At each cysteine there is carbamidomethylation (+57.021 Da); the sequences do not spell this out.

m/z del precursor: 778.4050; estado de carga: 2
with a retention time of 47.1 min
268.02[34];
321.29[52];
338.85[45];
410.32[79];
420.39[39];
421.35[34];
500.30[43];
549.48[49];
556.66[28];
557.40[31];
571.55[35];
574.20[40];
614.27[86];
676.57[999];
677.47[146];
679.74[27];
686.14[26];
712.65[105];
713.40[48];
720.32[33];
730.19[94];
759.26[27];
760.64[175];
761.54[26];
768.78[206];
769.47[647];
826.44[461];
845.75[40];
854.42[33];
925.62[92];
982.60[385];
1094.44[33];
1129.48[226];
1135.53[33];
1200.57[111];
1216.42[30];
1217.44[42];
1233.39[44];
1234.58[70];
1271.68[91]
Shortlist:
1. QGVAAFGVGGYQVFR (0.99)
Formula: C72H106N20O19
Error: +0.7 ppm
Share of listed intensity explained: 42%
Cleavages seen: 11 of 14
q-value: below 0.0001
Observed mass: 1554.795 Da
Order not shown by the fragments: Q1-G2, F14-R15
Ions assigned:
268.02[34] <b(3)-NH3>;
321.29[52] <none>;
338.85[45] <none>;
410.32[79] <b(5)-NH3>;
420.39[39] <none>;
421.35[34] <none>;
500.30[43] <none>;
549.48[49] <y(4)>;
556.66[28] <none>;
557.40[31] <b(6)-NH3>;
571.55[35] <none>;
574.20[40] <b(6)>;
614.27[86] <b(7)-NH3>;
676.57[999] <none>;
677.47[146] <none>;
679.74[27] <none>;
686.14[26] <y(13)²⁺>;
712.65[105] <y(5)>;
713.40[48] <none>;
720.32[33] <none>;
730.19[94] <b(8)>;
759.26[27] <none>;
760.64[175] <none>;
761.54[26] <none>;
768.78[206] <none>;
769.47[647] <none>;
826.44[461] <y(7)>;
845.75[40] <none>;
854.42[33] <none>;
925.62[92] <y(8)>;
982.60[385] <y(9)>;
1094.44[33] <none>;
1129.48[226] <y(10)>;
1135.53[33] <b(12)>;
1200.57[111] <y(11)>;
1216.42[30] <none>;
1217.44[42] <none>;
1233.39[44] <none>;
1234.58[70] <b(13)>;
1271.68[91] <y(12)>

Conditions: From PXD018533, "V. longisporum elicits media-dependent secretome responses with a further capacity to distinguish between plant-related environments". The sample comes from Verticillium longisporum. Digestion enzyme: trypsin. Note that the data were acquired on LTQ Orbitrap Velos with CID fragmentation. Fragment masses are of low resolution, good to about 0.5 m/z.